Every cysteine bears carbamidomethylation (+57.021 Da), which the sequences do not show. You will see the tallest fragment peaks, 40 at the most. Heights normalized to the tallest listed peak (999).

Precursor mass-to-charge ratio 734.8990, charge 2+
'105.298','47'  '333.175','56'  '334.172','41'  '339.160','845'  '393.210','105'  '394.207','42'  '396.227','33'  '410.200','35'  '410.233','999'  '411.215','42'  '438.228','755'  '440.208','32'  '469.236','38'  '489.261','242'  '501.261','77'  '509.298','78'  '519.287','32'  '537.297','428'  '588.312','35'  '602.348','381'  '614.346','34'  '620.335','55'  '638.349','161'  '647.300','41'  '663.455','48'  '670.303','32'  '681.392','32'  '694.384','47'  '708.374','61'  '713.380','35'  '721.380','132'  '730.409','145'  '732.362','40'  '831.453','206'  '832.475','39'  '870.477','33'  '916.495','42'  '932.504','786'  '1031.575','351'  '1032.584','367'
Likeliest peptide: [Gln->pyro-Glu]-QLNVVTTQLGVDAK
ID confidence: 0.99
Molecular formula: C64H109N17O22 | Calculated mass: 1467.7933 Da | Error: -6.7 ppm | Share of listed intensity explained: 71% | Backbone bonds with an ion: 8 of 13 | Residues the ladder does not order: Q1-N3, G10-V11, D12-K14
Peaks accounted for: 333.175 [y3], 489.261 [y5], 602.348 [y6], 730.409 [y7], 831.453 [y8], 932.504 [y9], 1031.575 [y10], 339.160 [b3], 438.228 [b4], 537.297 [b5], 638.349 [b6], 713.380 [y7-NH3], 519.287 [b5-H2O], 620.335 [b6-H2O], 721.380 [b7-H2O], 1032.584 [y10 M+1]

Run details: The protease used was trypsin.